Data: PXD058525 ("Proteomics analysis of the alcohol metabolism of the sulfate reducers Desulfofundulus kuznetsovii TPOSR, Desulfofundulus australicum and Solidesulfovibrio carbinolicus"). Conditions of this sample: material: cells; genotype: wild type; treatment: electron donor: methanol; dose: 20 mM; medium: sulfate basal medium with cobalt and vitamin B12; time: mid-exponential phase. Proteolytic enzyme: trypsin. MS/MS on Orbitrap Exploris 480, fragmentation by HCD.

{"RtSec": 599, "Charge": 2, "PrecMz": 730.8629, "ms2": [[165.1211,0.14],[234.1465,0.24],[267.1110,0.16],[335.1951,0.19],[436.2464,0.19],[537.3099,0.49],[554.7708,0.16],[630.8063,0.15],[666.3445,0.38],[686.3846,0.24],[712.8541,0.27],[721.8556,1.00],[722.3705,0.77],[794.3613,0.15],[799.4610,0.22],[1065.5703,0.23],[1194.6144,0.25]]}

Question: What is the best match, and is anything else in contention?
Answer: EHEEHLHLTTSK
Confidence: confident

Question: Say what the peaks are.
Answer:
234.1465,y2
335.1951,y3
436.2464,y4
686.3846,y6
799.4610,y7
1065.5703,y9
1194.6144,y10
666.3445,y11^2+
267.1110,b2
554.7708,b9-H2O^2+
721.8556,precursor-H2O^2+

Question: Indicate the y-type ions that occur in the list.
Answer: y2, y3, y4, y6, y7, y9, y10 and y11.

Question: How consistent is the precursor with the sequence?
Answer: Theoretical m/z = 730.8601, thus error = +3.9 ppm.

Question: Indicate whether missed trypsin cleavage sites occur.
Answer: No missed cleavages.

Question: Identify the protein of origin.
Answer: Oxidoreductase (C3Y92_19035, A0A4P6HSU5, Solidesulfovibrio carbinolicus), residues 146 to 157.